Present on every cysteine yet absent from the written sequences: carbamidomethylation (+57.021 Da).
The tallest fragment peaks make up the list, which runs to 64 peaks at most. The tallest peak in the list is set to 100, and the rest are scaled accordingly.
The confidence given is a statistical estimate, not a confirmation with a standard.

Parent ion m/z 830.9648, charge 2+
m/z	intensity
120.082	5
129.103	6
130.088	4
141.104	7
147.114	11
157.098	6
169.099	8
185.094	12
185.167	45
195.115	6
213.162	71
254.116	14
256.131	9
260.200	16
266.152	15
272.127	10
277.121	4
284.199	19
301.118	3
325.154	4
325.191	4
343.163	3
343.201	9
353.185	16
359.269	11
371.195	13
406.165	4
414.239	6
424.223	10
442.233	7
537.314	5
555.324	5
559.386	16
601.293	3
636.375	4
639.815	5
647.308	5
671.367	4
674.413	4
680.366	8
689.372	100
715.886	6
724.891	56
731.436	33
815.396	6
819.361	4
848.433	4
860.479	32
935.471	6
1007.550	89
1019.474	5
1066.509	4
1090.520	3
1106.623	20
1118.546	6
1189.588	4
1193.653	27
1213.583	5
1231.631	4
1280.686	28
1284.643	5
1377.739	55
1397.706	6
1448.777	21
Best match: LVAPSSVFEGDSIVLK
Probability: 0.99
Formula: C76H125N17O24 | Mass error: +4.0 ppm | Intensity explained: 83% | Precursor neutral mass: 1659.915 Da
Ions assigned: y1 147.114 | y2 260.200 | y3 359.269 | y5 559.386 | y6 674.413 | y7 731.436 | y8 860.479 | y9 1007.550 | y10 1106.623 | y11 1193.653 | y12 1280.686 | y13 1377.739 | y13²⁺ 689.372 | y14 1448.777 | y14²⁺ 724.891 | b2 213.162 | b3 284.199 | b6 555.324 | b12 1189.588 | y1-H2O 129.103 | y1-NH3 130.088 | y13-H2O²⁺ 680.366 | y14-H2O²⁺ 715.886 | b7-H2O 636.375 | a2 185.167 | int(AP-CO) 141.104 | int(PS-CO) 157.098 | int(AP) 169.099 | int(PS) 185.094 | int(PSS-H2O) 254.116 | int(APS) 256.131 | int(PSS) 272.127 | int(FE) 277.121 | int(APSS) 343.163 | int(PSSV) 371.195 | int(PSSVFE) 647.308 | F immonium 120.082

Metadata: Source species: Homo sapiens. MS/MS fragmentation: HCD.